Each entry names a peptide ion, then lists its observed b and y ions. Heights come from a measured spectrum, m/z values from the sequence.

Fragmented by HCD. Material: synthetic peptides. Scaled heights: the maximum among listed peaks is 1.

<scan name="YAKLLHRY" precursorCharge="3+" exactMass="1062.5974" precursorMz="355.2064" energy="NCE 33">
<Mz>182.0812 238.1242 294.6663 338.1823 351.2083 415.2558 450.7743 475.2412 588.3253 701.4093 829.5043</Mz>
<int>0.06 0.14 0.05 0.19 0.05 0.12 0.08 0.66 0.82 1.00 0.02</int>
<annotation>"y1" "y3 2+" "y4 2+" "y2" "y5 2+" "y6 2+" "y7 2+" "y3" "y4" "y5" "y6"</annotation>
</scan>

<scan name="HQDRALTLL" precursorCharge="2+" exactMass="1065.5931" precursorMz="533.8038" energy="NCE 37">
<Mz>132.1019 245.1860 266.1248 269.1300 304.6486 361.1906 381.1517 411.7145 468.2565 537.2528 608.2899 686.4559 721.3740 801.4828 822.4217 929.5414 935.5057</Mz>
<int>0.24 0.21 0.25 0.13 0.21 0.49 0.06 0.64 0.11 0.12 0.13 0.19 0.30 0.46 0.40 1.00 0.10</int>
<annotation>"y1" "y2" "b2" "b4 2+" "b5 2+" "b6 2+" "b3" "b7 2+" "b8 2+" "b4" "b5" "y6" "b6" "y7" "b7" "y8" "b8"</annotation>
</scan>

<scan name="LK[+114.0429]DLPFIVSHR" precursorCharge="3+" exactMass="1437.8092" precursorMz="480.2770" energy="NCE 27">
<Mz>175.1190 200.1086 249.6428 306.1848 312.1779 341.2001 356.2292 399.2099 414.7343 428.2454 471.2562 484.7874 498.2783 542.3009 584.3402 611.3624 663.3699 681.3930 758.4308 828.4614 855.4835 941.5455</Mz>
<int>0.07 0.03 0.12 0.10 0.07 0.14 0.03 0.56 0.03 0.13 0.07 0.02 1.00 0.06 0.37 0.38 0.08 0.10 0.13 0.61 0.06 0.14</int>
<annotation>"y1" "y3 2+" "y4 2+" "y5 2+" "y2" "b5 2+" "b2" "y3" "b6 2+" "y7 2+" "b3" "y8 2+" "y4" "y9 2+" "b4" "y5" "y10 2+" "b5" "y6" "b6" "y7" "b7"</annotation>
</scan>

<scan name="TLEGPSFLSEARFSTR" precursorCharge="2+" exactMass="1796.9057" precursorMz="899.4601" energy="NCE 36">
<Mz>175.1190 215.1390 276.1666 344.1816 363.1987 401.2031 477.2436 510.2671 533.7856 607.3198 699.3622 727.8730 732.3563 737.4053 792.3943 848.9363 866.4479 953.4799 1066.5640 1397.7172</Mz>
<int>0.33 0.35 0.03 0.03 0.06 0.03 0.02 0.16 0.02 0.06 0.17 1.00 0.03 0.13 0.21 0.09 0.02 0.05 0.02 0.03</int>
<annotation>"y1" "b2" "y2" "b3" "y3" "b4" "y8 2+" "y4" "y9 2+" "y10 2+" "y12 2+" "y13 2+" "b7" "y6" "y14 2+" "y15 2+" "y7" "y8" "y9" "y12"</annotation>
</scan>

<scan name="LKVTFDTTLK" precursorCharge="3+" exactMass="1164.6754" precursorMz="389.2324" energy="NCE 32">
<Mz>147.1128 221.6548 231.6497 242.1863 260.1969 295.1891 341.2547 361.2445 403.2263 442.3024 462.2922 526.8030 577.3192 589.3708 704.3978 724.3876 825.4352 906.4931 924.5037</Mz>
<int>1.00 0.01 0.03 0.34 0.73 0.03 0.13 0.59 0.02 0.20 0.76 0.04 0.74 0.04 0.05 0.14 0.20 0.05 0.06</int>
<annotation>"y1" "b4 2+" "y4 2+" "b2" "y2" "b5 2+" "b3" "y3" "b7 2+" "b4" "y4" "y9 2+" "y5" "b5" "b6" "y6" "y7" "b8" "y8"</annotation>
</scan>

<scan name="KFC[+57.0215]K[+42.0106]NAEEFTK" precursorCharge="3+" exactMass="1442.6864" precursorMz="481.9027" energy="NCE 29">
<Mz>147.1128 198.1181 248.1605 276.1707 303.6570 360.6785 362.6792 395.2289 396.1971 436.2013 504.7535 524.2715 606.3068 653.3141 658.3030 720.3497 724.3512 791.3869 838.3941 920.4294</Mz>
<int>0.46 0.01 0.54 0.23 0.10 0.33 0.05 0.59 0.27 0.40 0.05 0.96 0.35 1.00 0.02 0.38 0.55 0.21 0.19 0.01</int>
<annotation>"y1" "y3 2+" "y2" "b2" "b4 2+" "b5 2+" "y6 2+" "y3" "b6 2+" "b3" "y8 2+" "y4" "b4" "y5" "y10 2+" "b5" "y6" "b6" "y7" "b7"</annotation>
</scan>

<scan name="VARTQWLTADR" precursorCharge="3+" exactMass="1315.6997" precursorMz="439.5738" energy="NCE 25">
<Mz>171.1128 175.1190 231.6190 278.6637 288.1610 290.1459 327.2139 361.1830 371.7034 428.2454 462.2307 478.7693 556.3202 573.8044 575.3148 609.3229 742.3995 761.3940 855.4835</Mz>
<int>0.02 0.09 0.08 0.03 0.03 0.04 0.01 0.19 0.19 0.05 1.00 0.02 0.22 0.06 0.21 0.17 0.23 0.03 0.03</int>
<annotation>"b2" "y1" "y4 2+" "b5 2+" "y5 2+" "y2" "b3" "y3" "b6 2+" "b7 2+" "y4" "b8 2+" "b5" "y9 2+" "y5" "y10 2+" "b6" "y6" "b7"</annotation>
</scan>

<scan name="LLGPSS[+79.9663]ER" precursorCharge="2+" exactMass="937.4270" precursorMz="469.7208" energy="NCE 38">
<Mz>175.1190 227.1754 284.1969 304.1616 328.1260 356.6367 413.1787 558.1920 655.2447 712.2662 825.3502</Mz>
<int>1.00 0.66 0.09 0.61 0.88 0.13 0.13 0.13 0.11 0.51 0.10</int>
<annotation>"y1" "b2" "b3" "y2" "y5 2+" "y6 2+" "y7 2+" "y4" "y5" "y6" "y7"</annotation>
</scan>

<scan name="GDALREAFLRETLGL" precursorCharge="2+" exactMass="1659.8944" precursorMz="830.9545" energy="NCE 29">
<Mz>132.1019 189.1234 244.0928 357.1768 513.2780 565.3093 629.8306 642.3206 652.8697 688.3988 713.3577 736.8964 744.9303 765.4072 801.4828 860.4261 948.5513 973.5101 1019.5884 1148.6310</Mz>
<int>0.01 0.02 0.03 0.05 0.03 0.03 0.03 0.03 0.01 0.06 0.01 0.02 1.00 0.03 0.02 0.02 0.02 0.03 0.03 0.04</int>
<annotation>"y1" "y2" "b3" "b4" "b5" "b10 2+" "b11 2+" "b6" "y11 2+" "y6" "b7" "b13 2+" "y13 2+" "b14 2+" "y7" "b8" "y8" "b9" "y9" "y10"</annotation>
</scan>

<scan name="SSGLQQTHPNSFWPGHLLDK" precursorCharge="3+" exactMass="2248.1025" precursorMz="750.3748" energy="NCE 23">
<Mz>175.0713 390.2242 705.8619 779.4410 824.9152 888.9445 952.9738 1038.0265</Mz>
<int>0.20 0.40 0.20 1.00 0.40 0.60 0.80 0.60</int>
<annotation>"b2" "y7 2+" "y12 2+" "y7" "y14 2+" "y15 2+" "y16 2+" "y18 2+"</annotation>
</scan>

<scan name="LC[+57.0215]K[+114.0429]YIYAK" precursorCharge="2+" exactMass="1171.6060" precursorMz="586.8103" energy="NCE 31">
<Mz>147.1128 218.1499 274.1220 340.1653 381.2133 396.7073 450.2529 494.2973 516.2599 530.2682 657.3607 679.3232 792.4073 899.4985 955.4706 1026.5077 1059.5292</Mz>
<int>0.48 0.59 0.40 0.02 0.77 0.01 0.04 0.34 0.19 0.82 0.71 0.30 0.14 1.00 0.09 0.07 0.59</int>
<annotation>"y1" "y2" "b2" "b4 2+" "y3" "b5 2+" "y6 2+" "y4" "b3" "y7 2+" "y5" "b4" "b5" "y6" "b6" "b7" "y7"</annotation>
</scan>